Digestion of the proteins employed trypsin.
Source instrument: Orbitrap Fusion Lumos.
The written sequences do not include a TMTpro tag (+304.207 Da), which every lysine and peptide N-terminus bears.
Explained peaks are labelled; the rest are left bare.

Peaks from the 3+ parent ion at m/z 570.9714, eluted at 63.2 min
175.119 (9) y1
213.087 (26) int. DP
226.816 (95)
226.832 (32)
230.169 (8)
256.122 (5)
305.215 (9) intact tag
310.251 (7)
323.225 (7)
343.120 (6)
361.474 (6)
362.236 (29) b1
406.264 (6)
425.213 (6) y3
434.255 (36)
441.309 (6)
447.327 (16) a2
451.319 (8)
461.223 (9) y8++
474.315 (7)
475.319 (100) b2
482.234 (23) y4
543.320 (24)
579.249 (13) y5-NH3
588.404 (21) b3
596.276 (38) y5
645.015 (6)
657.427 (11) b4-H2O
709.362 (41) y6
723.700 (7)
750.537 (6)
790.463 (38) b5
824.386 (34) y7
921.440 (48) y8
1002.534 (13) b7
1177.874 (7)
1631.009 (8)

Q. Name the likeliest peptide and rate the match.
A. GLISDPDLNGSYR, 0.99

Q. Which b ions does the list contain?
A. b1, b2, b3, b5 and b7.

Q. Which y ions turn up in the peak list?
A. y1, y3, y4, y5, y6, y7 and y8.